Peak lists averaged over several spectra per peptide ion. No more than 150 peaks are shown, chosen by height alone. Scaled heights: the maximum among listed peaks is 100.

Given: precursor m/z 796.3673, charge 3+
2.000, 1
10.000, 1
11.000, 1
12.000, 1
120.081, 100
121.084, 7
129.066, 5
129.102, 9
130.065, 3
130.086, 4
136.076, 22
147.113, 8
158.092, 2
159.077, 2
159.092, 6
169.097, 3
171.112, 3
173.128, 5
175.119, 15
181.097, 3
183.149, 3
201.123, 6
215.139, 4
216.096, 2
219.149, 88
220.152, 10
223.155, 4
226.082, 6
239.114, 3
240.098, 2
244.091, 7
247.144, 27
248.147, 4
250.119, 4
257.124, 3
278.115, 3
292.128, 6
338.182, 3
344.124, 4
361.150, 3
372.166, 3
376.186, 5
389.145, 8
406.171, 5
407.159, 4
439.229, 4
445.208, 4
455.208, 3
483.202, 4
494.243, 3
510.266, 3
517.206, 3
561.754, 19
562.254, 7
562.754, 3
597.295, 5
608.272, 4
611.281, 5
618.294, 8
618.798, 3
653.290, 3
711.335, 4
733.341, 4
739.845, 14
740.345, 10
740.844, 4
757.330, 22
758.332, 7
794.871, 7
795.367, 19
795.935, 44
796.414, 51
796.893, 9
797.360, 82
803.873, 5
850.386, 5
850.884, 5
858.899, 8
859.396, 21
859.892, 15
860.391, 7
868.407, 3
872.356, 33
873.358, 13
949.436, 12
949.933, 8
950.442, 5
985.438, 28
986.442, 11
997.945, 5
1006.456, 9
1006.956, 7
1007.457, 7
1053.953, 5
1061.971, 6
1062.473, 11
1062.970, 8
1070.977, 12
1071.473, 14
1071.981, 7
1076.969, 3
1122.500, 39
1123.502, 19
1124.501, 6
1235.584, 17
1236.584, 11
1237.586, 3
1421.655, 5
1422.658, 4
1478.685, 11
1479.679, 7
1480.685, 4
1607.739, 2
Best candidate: FVENYQQGWLHIDC[Carbamidomethyl]SATYR (99%)
Mods: carbamidomethylation on C14 | Explained intensity: 72% | Stretches of unproven order: F1-V2
Interpreted peaks:
- immonium F, 120.081
- a2, 219.149
- y9, 1122.500
- y7, 872.356
- y8, 985.438
- b2, 247.144
- immonium Y, 136.076
- y6, 757.330
- y14-NH3(2+), 859.396
- y9 M+1, 1123.502
- y9(2+), 561.754
- y10, 1235.584
- y14-NH3(2+) M+1, 859.892
- y1, 175.119
- y12(2+), 739.845
- y17(2+) M+1, 1071.473
- y7 M+1, 873.358
- y15(2+), 949.436
- y17(2+), 1070.977
- y12, 1478.685
- y10 M+1, 1236.584
- y8 M+1, 986.442
- y17-NH3(2+), 1062.473
- a2 M+1, 220.152
- y12(2+) M+1, 740.345
- y16(2+), 1006.456
- internal-IDC[Carbamidomethyl], 389.145
- y14-H2O(2+), 858.899
- y15(2+) M+1, 949.933
- y17-NH3(2+) M+1, 1062.970
- y10(2+), 618.294
- y12 M+1, 1479.679
- y9(2+) M+1, 562.254
- y16(2+) M+1, 1006.956
- internal-EN, 244.091
- y16(2+) M+2, 1007.457
- y6 M+1, 758.332
- y17(2+) M+2, 1071.981
- y14-NH3(2+) M+2, 860.391
- immonium F M+1, 121.084
- y17-H2O(2+), 1061.971
- internal-EN-H2O, 226.082
- immonium W, 159.092
- y9 M+2, 1124.501
- internal-YQ, 292.128
- y15(2+) M+2, 950.442
- y11, 1421.655
- y13(2+), 803.873
- y5, 597.295
- b3, 376.186
- internal-NYQ, 406.171
- y16-NH3(2+), 997.945
- y11 M+1, 1422.658
- internal-ENY, 407.159
- y11(2+), 711.335
- y3, 439.229
- y12 M+2, 1480.685
- internal-NY-CO, 250.119
- b2 M+1, 248.147
- y12(2+) M+2, 740.844
- internal-QQ, 257.124
- internal-QGW, 372.166
- y4, 510.266
- y2, 338.182
- y10(2+) M+1, 618.798
- y10 M+2, 1237.586
- internal-NY, 278.115
- y9(2+) M+2, 562.754
- b5, 653.290
- internal-GWLH, 494.243
- internal-EN-CO, 216.096
- y1-NH3, 158.092
- internal-SA, 159.077

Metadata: The sample originates from Escherichia coli. Note that fragmentation was by HCD.